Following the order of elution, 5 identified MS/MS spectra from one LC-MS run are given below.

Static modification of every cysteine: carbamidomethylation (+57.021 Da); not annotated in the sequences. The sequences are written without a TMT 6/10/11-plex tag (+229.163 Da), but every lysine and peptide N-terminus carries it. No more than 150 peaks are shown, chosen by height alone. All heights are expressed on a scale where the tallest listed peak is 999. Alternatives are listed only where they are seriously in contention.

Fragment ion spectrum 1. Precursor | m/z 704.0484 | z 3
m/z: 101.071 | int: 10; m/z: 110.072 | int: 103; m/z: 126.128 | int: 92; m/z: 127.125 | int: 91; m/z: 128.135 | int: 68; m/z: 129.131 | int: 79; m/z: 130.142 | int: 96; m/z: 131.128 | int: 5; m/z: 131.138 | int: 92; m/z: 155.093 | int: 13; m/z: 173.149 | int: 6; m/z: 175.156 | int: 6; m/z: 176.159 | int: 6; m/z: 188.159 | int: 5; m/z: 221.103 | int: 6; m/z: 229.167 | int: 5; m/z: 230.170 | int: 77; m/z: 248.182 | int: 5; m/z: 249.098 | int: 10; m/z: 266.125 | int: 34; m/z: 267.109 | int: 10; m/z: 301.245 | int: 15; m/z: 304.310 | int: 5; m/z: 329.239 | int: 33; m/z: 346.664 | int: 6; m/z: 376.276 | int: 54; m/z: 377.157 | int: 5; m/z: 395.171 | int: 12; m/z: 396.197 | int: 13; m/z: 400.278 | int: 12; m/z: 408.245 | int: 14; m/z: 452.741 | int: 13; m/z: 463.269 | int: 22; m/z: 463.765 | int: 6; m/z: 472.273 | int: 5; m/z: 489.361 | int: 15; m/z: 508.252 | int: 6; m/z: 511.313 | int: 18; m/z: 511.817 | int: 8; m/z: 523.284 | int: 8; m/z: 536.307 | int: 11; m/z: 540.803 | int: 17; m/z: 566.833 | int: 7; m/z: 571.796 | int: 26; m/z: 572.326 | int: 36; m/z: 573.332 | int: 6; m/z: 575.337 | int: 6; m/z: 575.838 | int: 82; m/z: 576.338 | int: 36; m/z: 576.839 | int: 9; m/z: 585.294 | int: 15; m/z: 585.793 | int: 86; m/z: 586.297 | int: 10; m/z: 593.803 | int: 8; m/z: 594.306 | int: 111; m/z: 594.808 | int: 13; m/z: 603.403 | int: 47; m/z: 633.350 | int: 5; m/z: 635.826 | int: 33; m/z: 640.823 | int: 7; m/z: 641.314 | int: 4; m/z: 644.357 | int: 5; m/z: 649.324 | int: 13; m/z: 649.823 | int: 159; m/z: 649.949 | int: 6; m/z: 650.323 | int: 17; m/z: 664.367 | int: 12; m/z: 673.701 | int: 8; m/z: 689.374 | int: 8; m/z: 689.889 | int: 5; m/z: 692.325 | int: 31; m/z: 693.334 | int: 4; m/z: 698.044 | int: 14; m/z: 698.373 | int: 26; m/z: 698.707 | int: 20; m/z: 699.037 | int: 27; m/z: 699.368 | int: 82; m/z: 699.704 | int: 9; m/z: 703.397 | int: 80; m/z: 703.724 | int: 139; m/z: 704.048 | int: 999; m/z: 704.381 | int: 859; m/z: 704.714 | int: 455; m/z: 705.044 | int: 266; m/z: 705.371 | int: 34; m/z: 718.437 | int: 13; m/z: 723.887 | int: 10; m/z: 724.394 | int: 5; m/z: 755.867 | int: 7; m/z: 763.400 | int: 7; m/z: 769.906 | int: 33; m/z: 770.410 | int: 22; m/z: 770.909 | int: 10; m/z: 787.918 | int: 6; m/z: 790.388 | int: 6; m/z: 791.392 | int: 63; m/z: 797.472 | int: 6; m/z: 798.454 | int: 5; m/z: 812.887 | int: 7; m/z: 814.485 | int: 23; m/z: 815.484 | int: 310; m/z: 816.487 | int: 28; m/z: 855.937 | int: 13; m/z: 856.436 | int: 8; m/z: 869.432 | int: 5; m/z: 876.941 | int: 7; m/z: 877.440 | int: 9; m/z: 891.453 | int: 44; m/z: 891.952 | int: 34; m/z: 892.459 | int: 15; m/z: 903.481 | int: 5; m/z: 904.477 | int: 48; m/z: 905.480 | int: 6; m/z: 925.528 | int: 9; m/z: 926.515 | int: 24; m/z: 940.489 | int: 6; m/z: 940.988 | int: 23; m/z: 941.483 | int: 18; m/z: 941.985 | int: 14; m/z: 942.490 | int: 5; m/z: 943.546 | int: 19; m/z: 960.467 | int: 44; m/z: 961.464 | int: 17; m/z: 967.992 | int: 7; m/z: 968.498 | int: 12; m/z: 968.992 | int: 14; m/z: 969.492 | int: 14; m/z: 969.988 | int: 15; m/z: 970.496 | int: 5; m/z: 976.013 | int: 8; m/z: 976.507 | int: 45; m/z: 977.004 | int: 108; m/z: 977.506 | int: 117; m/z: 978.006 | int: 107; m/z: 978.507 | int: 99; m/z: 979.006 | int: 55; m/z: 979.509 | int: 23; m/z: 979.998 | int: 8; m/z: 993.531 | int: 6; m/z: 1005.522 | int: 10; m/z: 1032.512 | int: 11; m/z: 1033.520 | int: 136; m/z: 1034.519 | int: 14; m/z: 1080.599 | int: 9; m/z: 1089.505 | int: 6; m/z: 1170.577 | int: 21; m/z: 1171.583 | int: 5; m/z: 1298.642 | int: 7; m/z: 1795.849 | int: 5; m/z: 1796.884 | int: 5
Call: VAGDCLDEKQCK
ID confidence: firm
Assignments:
prec 3+: 704.05
prec 3+ 13C: 704.38
prec 3+ 13C2: 704.71
prec 3+ 13C3: 705.04
reporter ion: 130.14
reporter ion: 126.13
reporter ion: 131.14
reporter ion: 127.13
y5 2+: 575.84
reporter ion: 129.13
intact tag: 230.17
reporter ion: 128.14
y1: 376.28
y11 2+: 891.45
b7: 960.47
b4: 572.33
y5 2+ 13C: 576.34
y11 2+ 13C: 891.95
b1: 329.24
y8 2+: 769.91
prec-NH3 3+ 13C2: 699.04
prec-NH3 3+: 698.37
y8 2+ 13C: 770.41
prec-NH3 3+ 13C: 698.71
y4 2+: 511.31
b7 13C: 961.46
y11 2+ 13C2: 892.46
a1: 301.25
prec-H2O 3+: 698.04
y10 2+: 855.94
b2: 400.28
y3: 664.37
y2: 536.31
imm. Q: 101.07
y8 2+ 13C2: 770.91
b9 2+: 723.89
y5 2+ 13C2: 576.84
y4 2+ 13C: 511.82
y10 2+ 13C: 856.44
y5-H2O 2+: 566.83
b8: 1089.51
b4 13C: 573.33
b10 2+: 787.92
b9 2+ 13C: 724.39
y7 2+: 689.89
y6 2+: 633.35
Looks chimeric with: SCSQVLEHQPDNIK (3+, m/z 705.04): y2 489.36, y3 603.40, b4 692.33, b5 791.39, y5 815.48, b6 904.48, y6 943.55, b7 1033.52, y7 1080.60, b8 1170.58, b9 1298.64

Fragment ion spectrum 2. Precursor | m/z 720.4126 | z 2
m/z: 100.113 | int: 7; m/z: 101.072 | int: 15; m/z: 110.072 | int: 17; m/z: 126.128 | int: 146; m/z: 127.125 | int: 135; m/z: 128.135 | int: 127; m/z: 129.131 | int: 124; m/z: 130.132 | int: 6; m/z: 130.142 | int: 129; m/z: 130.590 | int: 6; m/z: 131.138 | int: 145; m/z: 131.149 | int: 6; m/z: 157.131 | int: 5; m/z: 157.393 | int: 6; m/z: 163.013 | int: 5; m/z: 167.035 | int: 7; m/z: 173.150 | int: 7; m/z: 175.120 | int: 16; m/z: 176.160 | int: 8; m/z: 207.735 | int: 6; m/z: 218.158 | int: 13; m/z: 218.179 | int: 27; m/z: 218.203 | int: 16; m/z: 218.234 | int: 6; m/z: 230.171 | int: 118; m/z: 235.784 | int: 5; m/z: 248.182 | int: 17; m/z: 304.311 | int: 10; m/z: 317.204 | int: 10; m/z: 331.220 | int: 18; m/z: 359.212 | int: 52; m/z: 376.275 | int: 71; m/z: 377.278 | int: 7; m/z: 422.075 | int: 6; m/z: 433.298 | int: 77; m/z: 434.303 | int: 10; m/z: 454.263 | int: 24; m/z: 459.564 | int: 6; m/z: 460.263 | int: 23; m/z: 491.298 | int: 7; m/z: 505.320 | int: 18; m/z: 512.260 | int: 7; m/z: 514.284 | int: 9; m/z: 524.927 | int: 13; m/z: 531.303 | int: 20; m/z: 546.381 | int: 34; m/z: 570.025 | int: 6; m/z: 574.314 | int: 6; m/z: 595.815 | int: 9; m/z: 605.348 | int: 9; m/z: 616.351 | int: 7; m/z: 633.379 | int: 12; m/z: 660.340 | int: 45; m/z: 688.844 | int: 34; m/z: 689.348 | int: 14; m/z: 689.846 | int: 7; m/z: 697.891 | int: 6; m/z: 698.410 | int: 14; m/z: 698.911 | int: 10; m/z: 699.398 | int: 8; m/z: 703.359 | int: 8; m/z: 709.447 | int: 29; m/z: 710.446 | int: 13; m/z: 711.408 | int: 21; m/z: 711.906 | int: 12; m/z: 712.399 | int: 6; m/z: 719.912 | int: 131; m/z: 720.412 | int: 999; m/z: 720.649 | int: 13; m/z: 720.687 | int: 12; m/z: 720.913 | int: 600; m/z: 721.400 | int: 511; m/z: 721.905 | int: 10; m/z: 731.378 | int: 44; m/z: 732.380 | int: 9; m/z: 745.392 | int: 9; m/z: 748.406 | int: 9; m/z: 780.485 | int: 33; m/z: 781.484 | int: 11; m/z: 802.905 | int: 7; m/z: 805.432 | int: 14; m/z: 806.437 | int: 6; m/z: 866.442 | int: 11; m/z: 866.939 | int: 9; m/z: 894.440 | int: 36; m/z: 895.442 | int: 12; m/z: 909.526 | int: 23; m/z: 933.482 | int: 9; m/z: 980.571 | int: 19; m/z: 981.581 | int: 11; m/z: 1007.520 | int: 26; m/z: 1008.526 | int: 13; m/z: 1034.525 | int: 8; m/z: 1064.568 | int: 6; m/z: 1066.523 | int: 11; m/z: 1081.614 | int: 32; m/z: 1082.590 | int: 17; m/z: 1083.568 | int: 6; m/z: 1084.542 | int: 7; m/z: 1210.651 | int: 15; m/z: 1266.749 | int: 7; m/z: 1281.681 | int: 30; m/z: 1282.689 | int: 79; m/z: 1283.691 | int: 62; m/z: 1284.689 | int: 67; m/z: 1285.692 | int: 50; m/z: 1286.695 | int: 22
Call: ETAEAYLGK
ID confidence: firm
Assignments:
prec 2+: 720.41
prec 2+ 13C: 720.91
reporter ion: 126.13
reporter ion: 131.14
reporter ion: 127.13
reporter ion: 130.14
reporter ion: 128.14
reporter ion: 129.13
intact tag: 230.17
y2: 433.30
y1: 376.28
b1: 359.21
b4: 660.34
b5: 731.38
b6: 894.44
y3: 546.38
y5: 780.49
y8: 1081.61
y4: 709.45
b7: 1007.52
b2: 460.26
y6: 909.53
prec-H2O 2+: 711.41
b3: 531.30
y7: 980.57
a1: 331.22
y4 13C: 710.45
b7 13C: 1008.53
prec-H2O 2+ 13C: 711.91
b6 13C: 895.44
y5 13C: 781.48
y7 13C: 981.58
a6: 866.44
y2 13C: 434.30
b5 13C: 732.38
y1 13C: 377.28
y8-NH3: 1064.57
reporter ion: 130.13
reporter ion: 131.15

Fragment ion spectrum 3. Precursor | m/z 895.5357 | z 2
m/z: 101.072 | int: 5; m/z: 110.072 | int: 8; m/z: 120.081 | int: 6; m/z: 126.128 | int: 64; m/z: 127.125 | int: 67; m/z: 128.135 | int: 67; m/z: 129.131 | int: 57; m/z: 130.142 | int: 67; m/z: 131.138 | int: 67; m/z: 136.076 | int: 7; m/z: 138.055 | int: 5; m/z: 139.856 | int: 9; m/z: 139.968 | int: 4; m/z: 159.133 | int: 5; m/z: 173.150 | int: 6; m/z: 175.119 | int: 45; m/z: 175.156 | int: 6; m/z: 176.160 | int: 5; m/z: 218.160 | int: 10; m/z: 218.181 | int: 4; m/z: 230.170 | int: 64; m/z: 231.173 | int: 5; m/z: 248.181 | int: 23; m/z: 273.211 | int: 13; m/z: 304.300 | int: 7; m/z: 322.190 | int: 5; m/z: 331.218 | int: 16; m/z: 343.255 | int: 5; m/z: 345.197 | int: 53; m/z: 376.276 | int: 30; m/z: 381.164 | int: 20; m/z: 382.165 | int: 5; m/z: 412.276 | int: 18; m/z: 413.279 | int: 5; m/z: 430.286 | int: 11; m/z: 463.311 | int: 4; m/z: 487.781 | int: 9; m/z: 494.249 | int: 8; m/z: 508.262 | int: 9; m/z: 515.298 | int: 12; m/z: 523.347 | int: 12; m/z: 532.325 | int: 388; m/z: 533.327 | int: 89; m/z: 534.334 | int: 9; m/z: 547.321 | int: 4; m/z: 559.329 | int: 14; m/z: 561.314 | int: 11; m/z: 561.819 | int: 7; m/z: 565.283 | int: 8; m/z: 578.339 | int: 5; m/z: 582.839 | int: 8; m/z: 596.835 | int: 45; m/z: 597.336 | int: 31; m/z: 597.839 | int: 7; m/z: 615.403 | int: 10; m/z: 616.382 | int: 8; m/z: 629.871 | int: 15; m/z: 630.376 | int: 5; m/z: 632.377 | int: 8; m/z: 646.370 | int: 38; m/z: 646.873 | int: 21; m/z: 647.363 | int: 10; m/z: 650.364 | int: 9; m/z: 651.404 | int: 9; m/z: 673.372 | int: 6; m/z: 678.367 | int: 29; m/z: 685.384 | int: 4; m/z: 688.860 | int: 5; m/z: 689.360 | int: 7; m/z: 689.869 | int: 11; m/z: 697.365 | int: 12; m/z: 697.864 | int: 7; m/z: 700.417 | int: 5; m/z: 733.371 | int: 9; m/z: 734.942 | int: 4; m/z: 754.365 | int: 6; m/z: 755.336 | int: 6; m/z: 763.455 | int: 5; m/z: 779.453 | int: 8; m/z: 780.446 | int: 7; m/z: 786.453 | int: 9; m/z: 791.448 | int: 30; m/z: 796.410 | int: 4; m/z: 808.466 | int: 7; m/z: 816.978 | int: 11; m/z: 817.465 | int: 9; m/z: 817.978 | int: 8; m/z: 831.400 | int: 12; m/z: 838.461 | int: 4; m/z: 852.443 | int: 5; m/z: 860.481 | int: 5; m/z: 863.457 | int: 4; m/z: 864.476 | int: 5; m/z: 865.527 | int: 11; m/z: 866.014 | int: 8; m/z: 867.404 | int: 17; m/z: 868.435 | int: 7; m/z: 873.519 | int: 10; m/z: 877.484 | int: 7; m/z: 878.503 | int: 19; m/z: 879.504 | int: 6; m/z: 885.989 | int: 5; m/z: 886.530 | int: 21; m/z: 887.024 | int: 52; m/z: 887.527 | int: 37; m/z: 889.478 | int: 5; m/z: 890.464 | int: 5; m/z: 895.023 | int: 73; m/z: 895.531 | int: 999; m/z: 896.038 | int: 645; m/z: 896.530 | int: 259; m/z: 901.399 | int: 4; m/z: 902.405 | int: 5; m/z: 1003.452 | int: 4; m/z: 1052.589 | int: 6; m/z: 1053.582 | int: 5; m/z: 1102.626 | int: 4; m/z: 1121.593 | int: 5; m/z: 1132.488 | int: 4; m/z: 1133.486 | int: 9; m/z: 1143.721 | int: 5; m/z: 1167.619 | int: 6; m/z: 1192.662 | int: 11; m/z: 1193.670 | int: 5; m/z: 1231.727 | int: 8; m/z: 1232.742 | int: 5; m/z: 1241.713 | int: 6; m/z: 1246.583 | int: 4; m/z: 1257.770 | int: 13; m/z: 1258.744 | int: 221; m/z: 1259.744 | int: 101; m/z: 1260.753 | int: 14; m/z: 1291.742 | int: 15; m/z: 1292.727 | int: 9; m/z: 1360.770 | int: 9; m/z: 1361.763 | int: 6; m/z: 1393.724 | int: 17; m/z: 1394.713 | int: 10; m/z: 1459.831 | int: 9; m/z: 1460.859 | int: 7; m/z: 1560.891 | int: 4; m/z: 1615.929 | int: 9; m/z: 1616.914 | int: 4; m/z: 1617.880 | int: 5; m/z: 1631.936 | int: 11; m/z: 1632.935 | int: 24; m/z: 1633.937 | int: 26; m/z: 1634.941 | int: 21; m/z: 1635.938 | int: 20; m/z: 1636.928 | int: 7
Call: TVENIKDPLFR
ID confidence: firm
Assignments:
prec 2+: 895.53
prec 2+ 13C: 896.04
y4: 532.33
b7: 1258.74
b7 13C: 1259.74
y4 13C: 533.33
reporter ion: 127.13
reporter ion: 130.14
reporter ion: 131.14
reporter ion: 128.14
intact tag: 230.17
reporter ion: 126.13
reporter ion: 129.13
prec-NH3 2+: 887.02
y1: 175.12
prec-NH3 2+ 13C: 887.53
prec-H2O 2+: 886.53
b2-H2O: 412.28
b1: 331.22
b7 2+: 629.87
b7 13C2: 1260.75
b3: 559.33
y4-NH3: 515.30
b2: 430.29
y5: 647.36
b10: 1615.93
y10: 1459.83
b5: 786.45
y4 13C2: 534.33
y9: 1360.77
y8 2+: 616.38
y8: 1231.73
b10 2+: 808.47
y9 13C: 1361.76
b7-NH3: 1241.71
b4: 673.37
imm. F: 120.08
b7 2+ 13C: 630.38
intact tag 13C: 231.17
b6: 1143.72
internal NIKD: 700.42
b2-H2O 13C: 413.28
y2: 322.19
b9 2+: 734.94

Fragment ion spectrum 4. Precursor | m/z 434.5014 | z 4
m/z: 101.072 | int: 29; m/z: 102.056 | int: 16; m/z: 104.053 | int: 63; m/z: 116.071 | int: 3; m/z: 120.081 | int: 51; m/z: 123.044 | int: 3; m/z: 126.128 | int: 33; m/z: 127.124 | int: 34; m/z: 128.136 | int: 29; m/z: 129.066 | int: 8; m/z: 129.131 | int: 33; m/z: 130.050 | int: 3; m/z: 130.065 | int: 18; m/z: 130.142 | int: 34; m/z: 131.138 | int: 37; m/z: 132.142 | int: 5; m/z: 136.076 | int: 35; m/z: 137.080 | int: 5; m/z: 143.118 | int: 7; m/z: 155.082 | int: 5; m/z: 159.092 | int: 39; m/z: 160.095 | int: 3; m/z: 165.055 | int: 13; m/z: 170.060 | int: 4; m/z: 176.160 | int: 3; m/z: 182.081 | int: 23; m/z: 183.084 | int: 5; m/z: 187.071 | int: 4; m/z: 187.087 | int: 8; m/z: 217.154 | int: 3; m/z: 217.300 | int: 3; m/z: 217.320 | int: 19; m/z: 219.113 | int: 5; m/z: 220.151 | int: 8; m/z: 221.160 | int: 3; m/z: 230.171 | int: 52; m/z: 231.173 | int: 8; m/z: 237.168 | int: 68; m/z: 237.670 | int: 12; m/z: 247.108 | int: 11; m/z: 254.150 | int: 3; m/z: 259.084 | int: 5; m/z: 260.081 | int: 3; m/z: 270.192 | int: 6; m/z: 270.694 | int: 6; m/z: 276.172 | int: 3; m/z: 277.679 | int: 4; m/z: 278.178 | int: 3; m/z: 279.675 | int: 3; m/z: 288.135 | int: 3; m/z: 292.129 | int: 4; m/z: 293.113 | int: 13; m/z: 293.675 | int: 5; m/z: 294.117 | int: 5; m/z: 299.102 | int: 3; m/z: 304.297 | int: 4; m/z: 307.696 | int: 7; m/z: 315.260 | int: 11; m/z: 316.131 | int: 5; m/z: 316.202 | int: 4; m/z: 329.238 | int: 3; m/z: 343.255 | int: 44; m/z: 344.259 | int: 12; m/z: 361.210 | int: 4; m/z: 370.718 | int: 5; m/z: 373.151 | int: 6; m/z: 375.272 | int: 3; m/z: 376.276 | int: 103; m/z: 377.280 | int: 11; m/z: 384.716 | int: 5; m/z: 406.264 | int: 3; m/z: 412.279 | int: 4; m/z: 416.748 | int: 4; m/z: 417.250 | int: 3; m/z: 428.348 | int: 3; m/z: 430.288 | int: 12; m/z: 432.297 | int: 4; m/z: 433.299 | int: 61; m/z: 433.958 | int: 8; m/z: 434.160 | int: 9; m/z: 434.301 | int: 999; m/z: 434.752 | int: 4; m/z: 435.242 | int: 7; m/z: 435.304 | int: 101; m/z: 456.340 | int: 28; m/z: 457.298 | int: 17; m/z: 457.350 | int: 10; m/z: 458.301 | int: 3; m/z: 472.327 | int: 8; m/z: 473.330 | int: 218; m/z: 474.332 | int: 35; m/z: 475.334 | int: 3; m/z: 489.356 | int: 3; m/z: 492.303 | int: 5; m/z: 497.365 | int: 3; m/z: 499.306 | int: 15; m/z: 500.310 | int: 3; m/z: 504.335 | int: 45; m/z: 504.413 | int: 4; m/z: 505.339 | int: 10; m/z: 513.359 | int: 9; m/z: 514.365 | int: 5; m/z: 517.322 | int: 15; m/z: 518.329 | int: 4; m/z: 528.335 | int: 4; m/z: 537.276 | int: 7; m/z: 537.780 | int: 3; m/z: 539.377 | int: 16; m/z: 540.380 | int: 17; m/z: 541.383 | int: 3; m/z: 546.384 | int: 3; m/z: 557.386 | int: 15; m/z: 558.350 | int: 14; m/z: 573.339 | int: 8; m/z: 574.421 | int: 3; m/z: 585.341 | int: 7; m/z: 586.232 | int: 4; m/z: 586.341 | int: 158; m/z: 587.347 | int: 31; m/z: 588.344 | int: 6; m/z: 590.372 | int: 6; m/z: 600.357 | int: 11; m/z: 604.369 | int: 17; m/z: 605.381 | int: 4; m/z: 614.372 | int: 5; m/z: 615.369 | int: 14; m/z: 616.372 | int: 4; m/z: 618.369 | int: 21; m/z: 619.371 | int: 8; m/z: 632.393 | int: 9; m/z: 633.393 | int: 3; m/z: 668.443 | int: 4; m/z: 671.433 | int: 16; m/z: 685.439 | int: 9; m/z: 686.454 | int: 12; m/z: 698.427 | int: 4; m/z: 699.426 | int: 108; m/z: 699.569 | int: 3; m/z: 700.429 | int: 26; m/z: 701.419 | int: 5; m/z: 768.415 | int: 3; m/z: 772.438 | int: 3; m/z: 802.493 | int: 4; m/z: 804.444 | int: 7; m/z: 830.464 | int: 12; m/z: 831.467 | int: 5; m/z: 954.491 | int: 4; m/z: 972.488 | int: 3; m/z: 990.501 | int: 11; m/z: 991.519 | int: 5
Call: LSSTWEGIQAGK
ID confidence: firm
Assignments:
y1: 376.28
intact tag: 230.17
y3: 504.34
b1: 343.26
imm. W: 159.09
reporter ion: 131.14
reporter ion: 130.14
reporter ion: 127.12
reporter ion: 126.13
reporter ion: 129.13
reporter ion: 128.14
imm. Q: 101.07
b4: 618.37
imm. E: 102.06
b3: 517.32
b3-H2O: 499.31
y4-NH3: 615.37
b1 13C: 344.26
b2: 430.29
y1 13C: 377.28
a1: 315.26
b7: 990.50
b4-H2O: 600.36
y3 13C: 505.34
y4: 632.39
intact tag 13C: 231.17
b4 13C: 619.37
b5: 804.44
a4: 590.37
internal WEG: 373.15
reporter ion 13C: 132.14
y4-NH3 13C: 616.37
y6: 802.49
b2-H2O: 412.28
b3 13C: 518.33
imm. W 13C: 160.10
b7-H2O: 972.49
y2 2+: 217.15
y4 13C: 633.39
b3-H2O 13C: 500.31

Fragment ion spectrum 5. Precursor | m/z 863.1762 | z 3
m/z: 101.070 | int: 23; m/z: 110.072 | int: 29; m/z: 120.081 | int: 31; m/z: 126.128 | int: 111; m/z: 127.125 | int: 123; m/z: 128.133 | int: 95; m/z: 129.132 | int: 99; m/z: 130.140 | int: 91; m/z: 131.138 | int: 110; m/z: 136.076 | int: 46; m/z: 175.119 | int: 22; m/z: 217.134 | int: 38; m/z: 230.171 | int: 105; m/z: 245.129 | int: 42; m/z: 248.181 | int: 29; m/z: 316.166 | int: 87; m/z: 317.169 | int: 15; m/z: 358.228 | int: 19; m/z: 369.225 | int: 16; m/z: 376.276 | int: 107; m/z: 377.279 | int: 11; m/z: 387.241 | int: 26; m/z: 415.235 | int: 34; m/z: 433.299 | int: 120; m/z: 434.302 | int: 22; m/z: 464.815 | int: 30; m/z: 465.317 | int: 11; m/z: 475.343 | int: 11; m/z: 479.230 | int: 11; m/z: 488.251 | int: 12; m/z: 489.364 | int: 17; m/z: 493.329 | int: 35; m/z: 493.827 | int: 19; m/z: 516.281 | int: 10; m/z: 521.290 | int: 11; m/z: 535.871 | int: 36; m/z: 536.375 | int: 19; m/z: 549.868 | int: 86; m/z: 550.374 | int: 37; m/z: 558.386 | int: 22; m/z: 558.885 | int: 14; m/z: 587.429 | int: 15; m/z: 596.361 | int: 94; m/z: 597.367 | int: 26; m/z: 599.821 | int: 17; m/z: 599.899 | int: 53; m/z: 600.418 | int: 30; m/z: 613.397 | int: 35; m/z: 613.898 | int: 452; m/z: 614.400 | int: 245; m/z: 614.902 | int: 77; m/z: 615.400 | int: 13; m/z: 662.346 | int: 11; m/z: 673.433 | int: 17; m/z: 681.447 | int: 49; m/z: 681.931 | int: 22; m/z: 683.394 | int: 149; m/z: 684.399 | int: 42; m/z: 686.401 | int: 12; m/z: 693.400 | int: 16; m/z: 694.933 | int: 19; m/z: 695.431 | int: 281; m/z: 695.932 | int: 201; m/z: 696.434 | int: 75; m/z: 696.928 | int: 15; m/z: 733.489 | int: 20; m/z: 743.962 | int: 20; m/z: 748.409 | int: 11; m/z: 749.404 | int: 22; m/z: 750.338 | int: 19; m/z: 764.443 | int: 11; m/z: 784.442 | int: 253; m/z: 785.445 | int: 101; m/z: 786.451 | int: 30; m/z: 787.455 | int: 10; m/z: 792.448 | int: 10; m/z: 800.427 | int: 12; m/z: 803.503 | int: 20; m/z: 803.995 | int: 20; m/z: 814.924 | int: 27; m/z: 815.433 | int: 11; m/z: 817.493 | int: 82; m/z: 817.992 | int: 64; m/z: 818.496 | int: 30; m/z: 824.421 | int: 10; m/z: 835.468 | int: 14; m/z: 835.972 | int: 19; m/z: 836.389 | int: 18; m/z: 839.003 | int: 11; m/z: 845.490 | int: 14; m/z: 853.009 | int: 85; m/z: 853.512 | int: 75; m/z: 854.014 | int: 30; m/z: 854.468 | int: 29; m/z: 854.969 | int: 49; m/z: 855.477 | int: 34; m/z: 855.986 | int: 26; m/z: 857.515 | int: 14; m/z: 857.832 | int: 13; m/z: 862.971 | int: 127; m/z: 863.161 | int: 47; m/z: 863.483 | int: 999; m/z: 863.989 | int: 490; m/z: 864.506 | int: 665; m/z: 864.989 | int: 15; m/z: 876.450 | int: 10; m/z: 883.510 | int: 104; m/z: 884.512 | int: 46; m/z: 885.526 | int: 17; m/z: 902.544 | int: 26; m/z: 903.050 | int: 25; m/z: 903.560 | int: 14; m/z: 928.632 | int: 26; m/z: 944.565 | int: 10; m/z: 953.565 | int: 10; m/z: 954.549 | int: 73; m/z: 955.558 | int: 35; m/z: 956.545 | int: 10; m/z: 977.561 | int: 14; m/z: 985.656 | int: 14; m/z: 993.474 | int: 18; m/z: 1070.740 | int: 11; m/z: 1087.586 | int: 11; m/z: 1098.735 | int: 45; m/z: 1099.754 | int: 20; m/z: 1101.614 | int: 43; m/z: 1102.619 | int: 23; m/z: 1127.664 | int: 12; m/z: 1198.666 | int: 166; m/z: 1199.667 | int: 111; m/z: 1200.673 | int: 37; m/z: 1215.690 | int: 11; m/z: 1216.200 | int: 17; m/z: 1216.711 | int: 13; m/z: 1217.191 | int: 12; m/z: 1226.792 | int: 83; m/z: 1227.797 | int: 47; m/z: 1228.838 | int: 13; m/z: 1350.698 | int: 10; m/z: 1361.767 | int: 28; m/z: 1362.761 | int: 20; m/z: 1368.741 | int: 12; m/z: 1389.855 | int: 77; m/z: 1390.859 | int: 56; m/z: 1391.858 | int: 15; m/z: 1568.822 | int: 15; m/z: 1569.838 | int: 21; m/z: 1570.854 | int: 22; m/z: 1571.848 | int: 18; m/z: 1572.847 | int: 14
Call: KVLEGLQYPFAVTSYGK
ID confidence: firm
Assignments:
b7 2+: 613.90
b8 2+: 695.43
y5: 784.44
b7 2+ 13C: 614.40
b8 2+ 13C: 695.93
y9: 1198.67
y4: 683.39
reporter ion: 127.13
y2: 433.30
y9 13C: 1199.67
reporter ion: 126.13
reporter ion: 131.14
y1: 376.28
intact tag: 230.17
y6: 883.51
y5 13C: 785.45
reporter ion: 129.13
reporter ion: 128.13
y3: 596.36
reporter ion: 130.14
internal PFA: 316.17
b6 2+: 549.87
b11 2+: 853.01
b7: 1226.79
b10 2+: 817.49
b7 2+ 13C2: 614.90
b8: 1389.86
b8 2+ 13C2: 696.43
b11 2+ 13C: 853.51
y7: 954.55
b10 2+ 13C: 817.99
b8 13C: 1390.86
b7 13C: 1227.80
y6 13C: 884.51
imm. Y: 136.08
b6: 1098.74
y8: 1101.61
internal PF: 245.13
y4 13C: 684.40
internal PF-CO: 217.13
y9 13C2: 1200.67
b6 2+ 13C: 550.37
b5 2+: 493.33
y7 13C: 955.56
internal PFAV: 415.24
imm. F: 120.08
b10 2+ 13C2: 818.50
y5 13C2: 786.45
b11 2+ 13C2: 854.01
b4 2+: 464.82
y3 13C: 597.37
b12 2+: 902.54
b4: 928.63
b12 2+ 13C: 903.05
imm. Q: 101.07
y8 13C: 1102.62
y2 13C: 434.30
b9 2+: 743.96
b5 2+ 13C: 493.83
internal PFA 13C: 317.17
b8 13C2: 1391.86
b1: 587.43
b5: 985.66
b7 2+ 13C3: 615.40
b4 2+ 13C: 465.32
internal YPFA: 479.23
a6: 1070.74
y1 13C: 377.28
y5 13C3: 787.46
internal PFAVT: 516.28
b13-NH3 2+: 944.57
Looks chimeric with: QYLDEDMLLK (2+, m/z 863.48): y2 489.36, b2 521.29, y4 733.49, b4 749.40, y6 977.56, b6 993.47

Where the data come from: Sample from Rattus norvegicus. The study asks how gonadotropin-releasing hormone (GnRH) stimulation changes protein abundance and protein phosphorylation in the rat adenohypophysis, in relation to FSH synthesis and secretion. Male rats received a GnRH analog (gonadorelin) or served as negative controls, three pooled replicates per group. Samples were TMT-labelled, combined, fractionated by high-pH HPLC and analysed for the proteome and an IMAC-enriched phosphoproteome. Enzymatic digestion was performed using trypsin. Acquisition details: instrument Q Exactive HF, fragmentation HCD.